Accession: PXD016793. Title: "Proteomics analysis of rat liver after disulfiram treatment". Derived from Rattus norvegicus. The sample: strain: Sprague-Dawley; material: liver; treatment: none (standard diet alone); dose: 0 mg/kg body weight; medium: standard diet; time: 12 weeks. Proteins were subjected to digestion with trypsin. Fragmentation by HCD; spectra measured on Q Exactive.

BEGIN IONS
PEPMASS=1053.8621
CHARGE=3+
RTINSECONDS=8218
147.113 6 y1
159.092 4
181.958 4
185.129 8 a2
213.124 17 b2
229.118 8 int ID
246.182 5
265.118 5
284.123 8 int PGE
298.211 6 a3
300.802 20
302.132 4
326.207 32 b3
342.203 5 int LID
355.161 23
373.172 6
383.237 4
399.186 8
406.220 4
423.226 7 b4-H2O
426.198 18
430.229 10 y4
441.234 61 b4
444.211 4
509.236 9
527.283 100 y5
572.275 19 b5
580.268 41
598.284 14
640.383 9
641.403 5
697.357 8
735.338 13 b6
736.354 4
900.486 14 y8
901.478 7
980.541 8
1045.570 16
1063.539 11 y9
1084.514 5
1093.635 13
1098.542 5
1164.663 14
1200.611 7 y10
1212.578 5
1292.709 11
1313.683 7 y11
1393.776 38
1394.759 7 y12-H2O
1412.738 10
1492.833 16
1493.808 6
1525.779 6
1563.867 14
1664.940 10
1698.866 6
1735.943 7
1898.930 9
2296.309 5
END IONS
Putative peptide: [+27.9949]-ALIDMYAEGVADLDEIVLHYPYIPPGEK
Posterior probability: 40%
Observed mass: 3158.564 Da